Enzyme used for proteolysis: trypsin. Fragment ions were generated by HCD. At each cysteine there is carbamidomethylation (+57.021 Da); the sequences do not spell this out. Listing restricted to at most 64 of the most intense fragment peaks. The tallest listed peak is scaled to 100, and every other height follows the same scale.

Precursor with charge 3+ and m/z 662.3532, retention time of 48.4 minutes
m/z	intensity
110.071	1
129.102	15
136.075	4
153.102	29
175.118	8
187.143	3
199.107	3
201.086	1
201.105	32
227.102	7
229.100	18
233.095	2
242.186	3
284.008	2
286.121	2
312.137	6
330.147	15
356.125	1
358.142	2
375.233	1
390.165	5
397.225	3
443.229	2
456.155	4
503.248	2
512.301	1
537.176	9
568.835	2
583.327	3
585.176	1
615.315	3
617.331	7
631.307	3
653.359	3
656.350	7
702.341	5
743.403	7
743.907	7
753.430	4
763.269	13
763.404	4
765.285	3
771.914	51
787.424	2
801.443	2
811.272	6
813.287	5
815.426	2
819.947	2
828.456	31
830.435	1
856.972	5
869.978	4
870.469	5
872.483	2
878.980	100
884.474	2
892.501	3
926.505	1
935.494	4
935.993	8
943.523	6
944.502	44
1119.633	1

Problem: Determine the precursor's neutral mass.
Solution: Take the m/z, subtract 1.00728, multiply what remains by 3, and you get 1984.038 Da.

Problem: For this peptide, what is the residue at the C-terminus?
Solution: Residue: arginine (R).

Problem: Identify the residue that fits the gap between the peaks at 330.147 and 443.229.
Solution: The gap equals 113.082 and corresponds to leucine or isoleucine (L/I), which has a residue mass of 113.084.

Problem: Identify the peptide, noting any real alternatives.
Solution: PMTLGYWNIRGLAHSIR (secure, 99%)

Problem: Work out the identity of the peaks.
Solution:
- 110.07: imm(H)
- 136.08: imm(Y)
- 175.12: y1
- 201.11: a2
- 229.10: b2
- 233.10: int. MT
- 312.14: b3-H2O
- 330.15: b3
- 375.23: y3
- 443.23: b4
- 568.84: y10++
- 583.33: y5
- 653.36: y11-NH3++
- 656.35: parent-H2O+++
- 743.40: y12++
- 743.91: y12++ iso1
- 753.43: y7
- 763.40: y13-NH3++
- 771.91: y13++
- 819.95: y14-NH3++
- 828.46: y14++
- 869.98: y15-H2O++
- 870.47: y15-NH3++
- 878.98: y15++
- 892.50: y8-NH3
- 935.49: y16-H2O++
- 935.99: y16-NH3++
- 944.50: y16++
- 1119.63: y10-NH3

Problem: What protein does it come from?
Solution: Glutathione S-transferase Mu 2 (GSTM2, P28161), residues 2 to 18.

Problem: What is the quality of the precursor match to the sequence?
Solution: Referenced to the computed m/z of 662.3561, the error is -4.4 ppm.

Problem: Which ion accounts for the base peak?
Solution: m/z 878.980, ion y15++, the last 15 residues (TLGYWNIRGLAHSIR), charge 2+.